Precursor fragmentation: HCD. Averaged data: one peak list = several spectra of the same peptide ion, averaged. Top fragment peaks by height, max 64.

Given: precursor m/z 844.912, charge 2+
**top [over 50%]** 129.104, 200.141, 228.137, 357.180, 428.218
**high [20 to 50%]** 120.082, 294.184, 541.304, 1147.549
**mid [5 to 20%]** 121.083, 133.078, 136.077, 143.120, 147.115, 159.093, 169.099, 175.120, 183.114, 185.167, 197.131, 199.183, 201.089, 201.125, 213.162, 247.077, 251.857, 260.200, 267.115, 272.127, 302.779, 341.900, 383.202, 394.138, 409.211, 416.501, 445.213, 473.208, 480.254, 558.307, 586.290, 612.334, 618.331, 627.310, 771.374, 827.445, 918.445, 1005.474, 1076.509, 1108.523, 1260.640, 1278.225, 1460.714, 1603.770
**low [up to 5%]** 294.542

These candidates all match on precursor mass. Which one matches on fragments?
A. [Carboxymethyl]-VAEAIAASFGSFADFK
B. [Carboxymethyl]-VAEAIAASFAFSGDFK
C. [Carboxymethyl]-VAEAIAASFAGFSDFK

[Carboxymethyl]-VAEAIAASFGSFADFK, listed as A.

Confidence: confident, 99%
Explained peaks: y1-H2O = 129.104, F immonium = 120.082, y2 = 294.184, y11 = 1147.549, y10 = 1076.509, b8 = 771.374, y9 = 1005.474, y1 = 147.115, y3 = 409.211, y4 = 480.254, a2 = 201.125, b9 = 918.445, int(AEA) = 272.127, y14 = 1460.714, y5 = 627.310, y12 = 1260.640, F immonium+i = 121.083